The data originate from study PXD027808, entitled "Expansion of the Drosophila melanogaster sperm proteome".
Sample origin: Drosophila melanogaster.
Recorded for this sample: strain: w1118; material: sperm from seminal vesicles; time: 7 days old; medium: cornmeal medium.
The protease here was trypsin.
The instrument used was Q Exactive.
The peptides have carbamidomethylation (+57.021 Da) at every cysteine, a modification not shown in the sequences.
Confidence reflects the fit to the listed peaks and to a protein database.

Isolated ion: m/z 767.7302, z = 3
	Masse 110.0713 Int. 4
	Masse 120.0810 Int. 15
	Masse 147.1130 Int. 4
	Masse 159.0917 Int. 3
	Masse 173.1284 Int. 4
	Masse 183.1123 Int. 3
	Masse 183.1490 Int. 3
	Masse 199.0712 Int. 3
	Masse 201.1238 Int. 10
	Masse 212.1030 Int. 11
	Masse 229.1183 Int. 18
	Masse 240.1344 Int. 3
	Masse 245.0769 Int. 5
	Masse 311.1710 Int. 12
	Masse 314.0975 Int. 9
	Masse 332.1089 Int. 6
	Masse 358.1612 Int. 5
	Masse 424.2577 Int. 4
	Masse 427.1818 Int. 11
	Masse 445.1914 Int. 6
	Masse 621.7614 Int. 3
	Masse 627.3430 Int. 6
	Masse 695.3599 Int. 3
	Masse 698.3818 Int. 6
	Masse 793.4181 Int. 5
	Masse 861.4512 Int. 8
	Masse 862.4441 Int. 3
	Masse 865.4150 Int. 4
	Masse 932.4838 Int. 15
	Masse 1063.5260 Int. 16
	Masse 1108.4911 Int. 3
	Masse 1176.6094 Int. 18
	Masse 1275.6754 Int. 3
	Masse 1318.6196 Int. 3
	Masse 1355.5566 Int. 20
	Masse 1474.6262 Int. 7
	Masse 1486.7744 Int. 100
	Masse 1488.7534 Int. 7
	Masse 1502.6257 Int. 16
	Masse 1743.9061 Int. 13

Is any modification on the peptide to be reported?
None.

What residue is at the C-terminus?
Lysine, K.

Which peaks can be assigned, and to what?
- y(13), 1486.7744
- b(2), 229.1183
- y(10), 1176.6094
- y(9), 1063.5260
- y(8), 932.4838
- y(16), 1743.9061
- VPN internal, 311.1710
- b(4)-H2O, 427.1818
- PN internal, 212.1030
- a(2), 201.1238
- DES-H2O internal, 314.0975
- y(7), 861.4512
- DES internal, 332.1089
- y(5), 627.3430
- b(4), 445.1914
- y(6), 698.3818
- DE internal, 245.0769
- b(3), 358.1612
- y(14)²⁺, 793.4181
- Imm-H, 110.0713
- PNVL internal, 424.2577
- y(1), 147.1130
- y(11), 1275.6754
- y(12)²⁺, 695.3599

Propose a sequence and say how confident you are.
IDESIGTVPNVLMAYAHELTK
Est. probability: 99%

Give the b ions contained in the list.
b2, b3 and b4.

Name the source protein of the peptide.
AT12204p (CG18130, Q6NPB8), residues 251 to 271; number of other genes with the same peptide: 1.

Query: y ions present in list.
y1, y5, y6, y7, y8, y9, y10, y11, y12, y13, y14 and y16.